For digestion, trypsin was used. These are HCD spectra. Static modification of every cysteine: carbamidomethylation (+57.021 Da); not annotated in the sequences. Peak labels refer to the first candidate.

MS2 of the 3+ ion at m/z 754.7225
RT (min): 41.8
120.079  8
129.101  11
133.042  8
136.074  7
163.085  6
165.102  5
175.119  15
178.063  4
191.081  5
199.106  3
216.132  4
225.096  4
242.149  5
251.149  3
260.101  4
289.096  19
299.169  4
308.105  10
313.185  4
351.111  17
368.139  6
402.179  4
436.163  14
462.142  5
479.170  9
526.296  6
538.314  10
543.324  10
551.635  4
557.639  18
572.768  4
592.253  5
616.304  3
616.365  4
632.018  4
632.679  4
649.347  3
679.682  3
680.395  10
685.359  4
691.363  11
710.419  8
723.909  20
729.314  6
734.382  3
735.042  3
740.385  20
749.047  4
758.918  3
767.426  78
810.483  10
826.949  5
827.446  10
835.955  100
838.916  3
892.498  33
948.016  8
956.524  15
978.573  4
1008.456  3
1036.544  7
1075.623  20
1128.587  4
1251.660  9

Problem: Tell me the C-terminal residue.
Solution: Arginine, symbol R.

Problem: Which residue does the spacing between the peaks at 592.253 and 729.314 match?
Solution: Spacing 137.061 -> histidine (H), residue mass 137.059.

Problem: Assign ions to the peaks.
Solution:
120.08	F immonium
133.04	C(cam) immonium
163.09	a1+
175.12	y1+
191.08	b1+
225.10	internal HS
242.15	internal QL
251.15	internal LH
289.10	internal CQ
313.19	y6-NH3++
351.11	b2+
402.18	internal CQL
462.14	b3-NH3+
479.17	b3+
526.30	y5-NH3+
538.31	y11++
543.32	y5+
592.25	b4+
616.37	y12++
680.40	y14++
691.36	y20+++
723.91	y15++
729.31	b5+
749.05	precursor-NH3+++
758.92	y16-NH3++
767.43	y16++
810.48	y8+
826.95	y17-H2O++
827.45	y17-NH3++
835.96	y17++
892.50	y18++
948.02	y19-NH3++
956.52	y19++
978.57	y10+
1036.54	y20++
1075.62	y11+

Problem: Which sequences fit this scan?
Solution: {"(+43.01)-FCQLHSSGARPPAPAVPGLTR": "near certain"}